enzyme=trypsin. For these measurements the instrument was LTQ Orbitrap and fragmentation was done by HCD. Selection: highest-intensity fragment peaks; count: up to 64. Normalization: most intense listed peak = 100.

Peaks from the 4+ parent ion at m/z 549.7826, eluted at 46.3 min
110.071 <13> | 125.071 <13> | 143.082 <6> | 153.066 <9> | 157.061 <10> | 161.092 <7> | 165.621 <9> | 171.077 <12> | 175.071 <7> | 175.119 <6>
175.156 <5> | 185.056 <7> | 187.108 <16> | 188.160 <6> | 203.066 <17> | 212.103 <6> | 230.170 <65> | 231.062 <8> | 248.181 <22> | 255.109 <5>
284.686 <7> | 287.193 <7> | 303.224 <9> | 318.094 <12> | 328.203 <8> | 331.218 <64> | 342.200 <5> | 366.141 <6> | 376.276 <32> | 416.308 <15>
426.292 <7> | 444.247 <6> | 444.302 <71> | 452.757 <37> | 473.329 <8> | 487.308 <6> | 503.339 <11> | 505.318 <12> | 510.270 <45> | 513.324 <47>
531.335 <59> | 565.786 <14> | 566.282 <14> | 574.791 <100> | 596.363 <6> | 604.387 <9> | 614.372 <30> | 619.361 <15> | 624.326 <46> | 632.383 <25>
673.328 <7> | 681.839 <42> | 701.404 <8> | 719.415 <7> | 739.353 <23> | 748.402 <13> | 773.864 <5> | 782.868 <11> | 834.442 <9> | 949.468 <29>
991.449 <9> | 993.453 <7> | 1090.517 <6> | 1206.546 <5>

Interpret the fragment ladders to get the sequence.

Charge 4+ and m/z 549.7826 put the neutral mass of the precursor at 2195.101 Da.

Beginning at water plus a proton (19.018), read the y ions from the C-terminus:
y1 376.276: +357.258 = K(+229.16)
y2 505.318: +129.042 = E
y3 619.361: +114.043 = N
y4 748.402: +129.041 = E
The gap from the last y ion to the whole peptide (MH+) is 1447.71, which corresponds to an unread stretch

Here is the b series, read from the N-terminus and starting from a proton (1.007):
b1 331.218: +330.211 = T with the terminal +229.16
b2 444.302: +113.084 = L/I
b3 531.335: +87.033 = S
b4 632.383: +101.048 = T
b5 719.415: +87.032 = S
b6 834.442: +115.027 = D
b7 949.468: +115.026 = D

Given the precursor mass, the b ion at 949.468 and the y ion at 748.402 break bonds that are 499.25 apart: an unread stretch

Sequence with mass gaps: (tmt)-TLSTSDD[gap 499.25]ENEK(tmt). Any L could be I.

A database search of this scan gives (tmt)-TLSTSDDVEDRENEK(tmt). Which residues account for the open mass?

VEDR weighs 499.239, for the gap of 499.25.
Whole peptide: calculated 2195.096 Da, measured 2195.101.

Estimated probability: 99%
Peak assignments: [(376.276, "y1"), (505.318, "y2"), (619.361, "y3"), (748.402, "y4"), (452.757, "y5(2+)"), (510.270, "y6(2+)"), (574.791, "y7(2+)"), (624.326, "y8(2+)"), (681.839, "y9(2+)"), (739.353, "y10(2+)"), (782.868, "y11(2+)"), (331.218, "b1"), (444.302, "b2"), (531.335, "b3"), (632.383, "b4"), (719.415, "b5"), (834.442, "b6"), (949.468, "b7"), (487.308, "y2-18"), (444.247, "y5-17(2+)"), (565.786, "y7-18(2+)"), (566.282, "y7-17(2+)"), (673.328, "y9-17(2+)"), (773.864, "y11-18(2+)"), (426.292, "b2-18"), (513.324, "b3-18"), (614.372, "b4-18"), (701.404, "b5-18"), (303.224, "a1"), (416.308, "a2"), (503.339, "a3"), (604.387, "a4"), (175.071, "int SD-28"), (185.056, "int SD-18"), (203.066, "int SD"), (231.062, "int DD"), (318.094, "int SDD"), (230.170, "whole tag")]